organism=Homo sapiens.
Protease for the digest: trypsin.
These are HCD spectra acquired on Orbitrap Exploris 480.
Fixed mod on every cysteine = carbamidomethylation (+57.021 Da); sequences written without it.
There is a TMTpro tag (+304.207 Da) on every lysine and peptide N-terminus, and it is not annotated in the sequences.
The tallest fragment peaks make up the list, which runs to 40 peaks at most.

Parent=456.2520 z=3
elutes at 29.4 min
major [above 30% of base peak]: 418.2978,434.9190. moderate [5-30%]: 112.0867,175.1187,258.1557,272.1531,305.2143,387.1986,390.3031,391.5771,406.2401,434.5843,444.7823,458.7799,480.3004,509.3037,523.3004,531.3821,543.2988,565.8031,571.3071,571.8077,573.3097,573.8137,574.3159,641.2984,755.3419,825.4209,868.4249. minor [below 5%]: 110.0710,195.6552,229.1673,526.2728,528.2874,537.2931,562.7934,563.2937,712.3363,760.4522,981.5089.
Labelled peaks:
| m/z | ion |
|---|---|
| 175.1187 | y1 +R |
| 418.2978 | b1 +I |
| 531.3821 | b2 +I |
| 760.4522 | b4 +ND |
| 458.7799 | b5^2+ +R |
| 523.3004 | b6^2+ +E |
| 258.1557 | y2-CH4SO |
| 387.1986 | y3-CH4SO |
| 543.2988 | y4-CH4SO |
| 390.3031 | a1 |
| 434.9190 | prec-CH4SO^3+ |
| 112.0867 | imm(R-NH3) |
| 305.2143 | tag ion |
Best match: IINDREM[Oxidation]R
Conf.: 0.99
Other possibilities: -
Modified residues: oxidation on M7
Elemental formula: C50[13C]7H100N16[15N]2O18S
Bonds covered: 6 of 7
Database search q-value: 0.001
From protein: ADP-ribosylation factor 6 (ARF6, P62330)
Residues: 106-113
Taxon: Homo sapiens
Precursor neutral mass: 1365.734 Da
Stretches of unproven order: N3-D4